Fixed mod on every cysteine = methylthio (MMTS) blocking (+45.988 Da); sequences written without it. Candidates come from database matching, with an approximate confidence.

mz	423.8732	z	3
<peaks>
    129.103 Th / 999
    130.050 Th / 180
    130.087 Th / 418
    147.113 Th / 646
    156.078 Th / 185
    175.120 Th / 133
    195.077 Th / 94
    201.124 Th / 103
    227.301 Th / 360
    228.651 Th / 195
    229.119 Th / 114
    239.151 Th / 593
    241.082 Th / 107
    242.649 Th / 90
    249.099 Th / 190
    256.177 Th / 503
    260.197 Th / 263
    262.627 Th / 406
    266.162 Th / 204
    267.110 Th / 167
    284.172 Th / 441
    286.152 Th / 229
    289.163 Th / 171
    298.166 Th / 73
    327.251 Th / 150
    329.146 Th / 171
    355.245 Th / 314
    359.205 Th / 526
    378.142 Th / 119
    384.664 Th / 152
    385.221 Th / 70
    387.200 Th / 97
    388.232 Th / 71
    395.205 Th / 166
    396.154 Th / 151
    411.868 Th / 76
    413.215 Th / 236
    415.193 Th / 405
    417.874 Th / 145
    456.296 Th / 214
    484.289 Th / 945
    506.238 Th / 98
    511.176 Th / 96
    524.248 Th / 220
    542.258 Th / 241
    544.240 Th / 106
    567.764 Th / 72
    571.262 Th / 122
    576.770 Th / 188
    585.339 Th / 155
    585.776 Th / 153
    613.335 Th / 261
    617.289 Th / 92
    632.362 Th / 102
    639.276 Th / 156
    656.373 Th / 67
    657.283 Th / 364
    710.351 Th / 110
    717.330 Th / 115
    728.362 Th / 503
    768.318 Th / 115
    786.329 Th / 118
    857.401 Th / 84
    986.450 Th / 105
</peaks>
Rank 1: VRVEEDEEHK
How sure: high
Modified residues: none
Elemental formula: C52H84N16O21
Calculated monoisotopic mass: 1268.5997 Da
Explained intensity: 73%
Bond coverage: 9 of 9
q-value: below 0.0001
Order taken from the database: none
Peak identities:
129.103: y(1)-H2O
130.087: y(1)-NH3
147.113: y(1)
201.124: int(VE-CO)
229.119: int(VE)
239.151: b(2)-NH3
242.649: b(4)^2
249.099: int(EH-H2O)
256.177: b(2)
262.627: y(4)-H2O^2
266.162: y(2)-H2O
267.110: int(EH)
284.172: y(2)
298.166: b(5)-H2O^2
327.251: a(3)
329.146: y(5)^2
355.245: b(3)
378.142: int(EEH-H2O)
384.664: y(6)-H2O^2
385.221: int(RVE)
395.205: y(3)-H2O
396.154: int(EEH)
413.215: y(3)
417.874: precursor-H2O^3
456.296: a(4)
484.289: b(4)
511.176: int(DEEH)
524.248: y(4)-H2O
542.258: y(4)
576.770: y(9)-H2O^2
585.339: a(5)
585.776: y(9)^2
613.335: b(5)
639.276: y(5)-H2O
657.283: y(5)
710.351: b(6)-H2O
728.362: b(6)
768.318: y(6)-H2O
786.329: y(6)
857.401: b(7)
986.450: b(8)

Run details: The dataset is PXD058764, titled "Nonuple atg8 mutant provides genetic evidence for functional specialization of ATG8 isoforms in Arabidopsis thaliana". The sample comes from Arabidopsis thaliana. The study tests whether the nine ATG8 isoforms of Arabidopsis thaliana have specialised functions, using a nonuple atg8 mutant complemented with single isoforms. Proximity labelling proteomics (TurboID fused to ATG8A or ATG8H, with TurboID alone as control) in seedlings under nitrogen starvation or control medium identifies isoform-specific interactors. The peptides result from digestion with trypsin. MS/MS on Orbitrap Exploris 480, fragmentation by HCD.